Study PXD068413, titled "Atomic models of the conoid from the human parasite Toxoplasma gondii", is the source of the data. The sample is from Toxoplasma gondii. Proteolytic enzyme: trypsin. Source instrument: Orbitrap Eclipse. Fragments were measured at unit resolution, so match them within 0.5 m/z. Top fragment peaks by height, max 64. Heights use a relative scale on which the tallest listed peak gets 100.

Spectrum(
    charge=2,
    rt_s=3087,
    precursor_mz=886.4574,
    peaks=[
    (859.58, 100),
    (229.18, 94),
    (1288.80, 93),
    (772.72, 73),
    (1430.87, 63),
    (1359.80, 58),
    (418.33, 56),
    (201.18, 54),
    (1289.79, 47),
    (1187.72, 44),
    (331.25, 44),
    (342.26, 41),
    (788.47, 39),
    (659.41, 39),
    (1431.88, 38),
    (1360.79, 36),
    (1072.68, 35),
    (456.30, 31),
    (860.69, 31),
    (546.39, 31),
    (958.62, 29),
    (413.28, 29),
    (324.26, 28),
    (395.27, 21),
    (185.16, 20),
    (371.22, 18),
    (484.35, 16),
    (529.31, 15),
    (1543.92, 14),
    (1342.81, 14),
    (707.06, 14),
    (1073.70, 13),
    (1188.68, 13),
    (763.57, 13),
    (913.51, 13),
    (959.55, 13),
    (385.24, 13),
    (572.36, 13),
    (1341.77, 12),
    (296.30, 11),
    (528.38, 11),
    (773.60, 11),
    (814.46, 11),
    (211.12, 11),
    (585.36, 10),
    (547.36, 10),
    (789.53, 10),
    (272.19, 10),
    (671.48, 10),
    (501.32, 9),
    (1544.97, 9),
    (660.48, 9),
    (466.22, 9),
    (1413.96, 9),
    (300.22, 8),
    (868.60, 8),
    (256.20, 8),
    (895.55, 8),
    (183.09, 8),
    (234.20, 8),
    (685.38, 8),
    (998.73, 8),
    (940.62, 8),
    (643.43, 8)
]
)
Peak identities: 234.20 [y2+]; 331.25 [y3+]; 418.33 [y4+]; 546.39 [y5+]; 659.41 [y6+]; 788.47 [y7+]; 859.58 [y8+]; 958.62 [y9+]; 1072.68 [y10+]; 1187.72 [y11+]; 1288.80 [y12+]; 1359.80 [y13+]; 1430.87 [y14+]; 1543.92 [y15+]; 772.72 [y15++]; 229.18 [b2+]; 342.26 [b3+]; 413.28 [b4+]; 484.35 [b5+]; 585.36 [b6+]; 814.46 [b8+]; 913.51 [b9+]; 528.38 [y5-H2O+]; 529.31 [y5-NH3+]; 940.62 [y9-H2O+]; 1341.77 [y13-H2O+]; 1342.81 [y13-NH3+]; 671.48 [y13-H2O++]; 707.06 [y14-H2O++]; 763.57 [y15-H2O++]; 211.12 [b2-H2O+]; 324.26 [b3-H2O+]; 395.27 [b4-H2O+]; 466.22 [b5-H2O+]; 895.55 [b9-H2O+]; 201.18 [a2+]; 385.24 [a4+]; 547.36 [y5+ isotope]; 660.48 [y6+ isotope]; 789.53 [y7+ isotope]; 860.69 [y8+ isotope]; 959.55 [y9+ isotope]; 1073.70 [y10+ isotope]; 1188.68 [y11+ isotope]; 1289.79 [y12+ isotope]; 1360.79 [y13+ isotope]; 1431.88 [y14+ isotope]; 1544.97 [y15+ isotope]
Leading candidate: EVIAATDNVAEIQSPSK
Probability: 0.99
Close rivals: none close
PTMs: none; Chemical formula: C75H126N20O29; Precursor mass error: +0.2 ppm; Explained intensity: 88%; Bond coverage: 14 of 16; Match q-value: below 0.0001; Species: Toxoplasma gondii